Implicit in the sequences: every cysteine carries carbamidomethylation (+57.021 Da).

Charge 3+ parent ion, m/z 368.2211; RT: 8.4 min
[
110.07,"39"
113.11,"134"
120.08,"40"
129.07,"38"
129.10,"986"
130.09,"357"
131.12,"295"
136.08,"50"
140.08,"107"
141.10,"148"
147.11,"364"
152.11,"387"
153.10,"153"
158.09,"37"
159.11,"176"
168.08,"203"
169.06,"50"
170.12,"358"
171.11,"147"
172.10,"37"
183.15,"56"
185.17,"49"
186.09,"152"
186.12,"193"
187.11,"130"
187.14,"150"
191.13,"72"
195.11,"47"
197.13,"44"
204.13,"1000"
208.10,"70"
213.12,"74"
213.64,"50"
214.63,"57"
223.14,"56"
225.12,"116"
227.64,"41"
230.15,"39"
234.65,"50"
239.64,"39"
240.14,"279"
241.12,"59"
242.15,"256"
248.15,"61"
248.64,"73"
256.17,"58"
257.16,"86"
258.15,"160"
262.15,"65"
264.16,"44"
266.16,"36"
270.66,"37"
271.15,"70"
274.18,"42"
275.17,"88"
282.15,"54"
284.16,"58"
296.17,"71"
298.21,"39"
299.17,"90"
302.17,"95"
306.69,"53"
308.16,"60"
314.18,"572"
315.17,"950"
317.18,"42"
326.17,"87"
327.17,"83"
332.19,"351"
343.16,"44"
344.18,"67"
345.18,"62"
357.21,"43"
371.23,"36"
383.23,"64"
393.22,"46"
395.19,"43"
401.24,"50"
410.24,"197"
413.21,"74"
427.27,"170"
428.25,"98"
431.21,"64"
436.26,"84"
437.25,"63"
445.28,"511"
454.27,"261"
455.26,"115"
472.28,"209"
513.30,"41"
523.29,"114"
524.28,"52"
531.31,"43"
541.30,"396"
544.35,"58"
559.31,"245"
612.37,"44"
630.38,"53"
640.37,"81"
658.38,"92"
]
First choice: KEK[hydroxyisobutyryl]SVLQGK (prob. 85%); alternatively K[hydroxyisobutyryl]EKSVLQGK (prob. 5%)
These differ only in where the modification sits.
Mods: hydroxyisobutyrylation on K3
Calculated mass: 1101.6394 Da
Matched intensity: 64%
Bonds covered: 7 of 8
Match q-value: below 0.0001
Neutral mass: 1101.641 Da
Order taken from the database: K1-E2
Annotated peaks, taking the likeliest candidate: y1-18 = 129.10 | y1-17 = 130.09 | y1 = 147.11 | int. QG = 186.09 | y2-18 = 186.12 | y2-17 = 187.11 | y2 = 204.13 | y4-17(2+) = 214.63 | y4(2+) = 223.14 | b3-18(2+) = 227.64 | a2 = 230.15 | b2-18 = 240.14 | b2-17 = 241.12 | int. LQ = 242.15 | b2 = 258.15 | y5-17(2+) = 264.16 | b4-18(2+) = 271.15 | int. K[hydroxyisobutyryl]S-28 = 274.18 | int. K[hydroxyisobutyryl]S-18 = 284.16 | int. LQG = 299.17 | int. K[hydroxyisobutyryl]S = 302.17 | y3-18 = 314.18 | y3-17 = 315.17 | int. EK[hydroxyisobutyryl]-18 = 326.17 | y3 = 332.19 | int. EK[hydroxyisobutyryl] = 344.18 | int. K[hydroxyisobutyryl]SV-18 = 383.23 | int. K[hydroxyisobutyryl]SV = 401.24 | int. EK[hydroxyisobutyryl]S-18 = 413.21 | y4-18 = 427.27 | y4-17 = 428.25 | int. EK[hydroxyisobutyryl]S = 431.21 | y4 = 445.28 | b3-18 = 454.27 | b3 = 472.28 | a4 = 531.31 | b4-18 = 541.30 | y5 = 544.35 | b4 = 559.31 | a5 = 630.38 | b5-18 = 640.37 | b5 = 658.38

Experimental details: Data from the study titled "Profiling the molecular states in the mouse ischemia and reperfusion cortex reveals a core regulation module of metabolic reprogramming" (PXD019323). The sample originates from Mus musculus. Peptides were produced with trypsin as the protease. MS2 spectra: HCD, acquired on Q Exactive Plus.